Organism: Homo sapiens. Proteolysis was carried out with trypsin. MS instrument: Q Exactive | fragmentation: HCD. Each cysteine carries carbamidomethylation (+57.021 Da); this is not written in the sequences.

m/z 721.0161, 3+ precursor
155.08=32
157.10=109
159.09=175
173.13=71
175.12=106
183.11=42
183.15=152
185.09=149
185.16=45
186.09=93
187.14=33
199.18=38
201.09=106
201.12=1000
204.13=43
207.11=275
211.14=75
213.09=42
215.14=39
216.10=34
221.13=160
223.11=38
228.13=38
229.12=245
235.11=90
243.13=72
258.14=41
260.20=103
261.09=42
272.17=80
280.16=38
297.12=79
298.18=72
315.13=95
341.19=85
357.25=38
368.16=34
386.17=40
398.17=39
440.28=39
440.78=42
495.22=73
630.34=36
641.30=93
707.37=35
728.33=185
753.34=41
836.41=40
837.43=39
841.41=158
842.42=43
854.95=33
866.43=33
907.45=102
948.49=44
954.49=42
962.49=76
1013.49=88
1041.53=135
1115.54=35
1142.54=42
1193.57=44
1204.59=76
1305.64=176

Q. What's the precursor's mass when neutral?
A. 2160.026 Da, from (m/z − 1.00728) × 3.

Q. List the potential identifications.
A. DIEANAEITYSIISGNEHGK (99%)

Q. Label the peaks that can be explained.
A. 201.12: a2; 204.13: y2; 229.12: b2; 258.14: ISG internal; 297.12: EAN-H2O internal; 315.13: EAN internal; 341.19: y3; 386.17: EANA internal; 641.30: y6; 728.33: y7; 841.41: y8; 954.49: y9; 1041.53: y10; 1204.59: y11; 1305.64: y12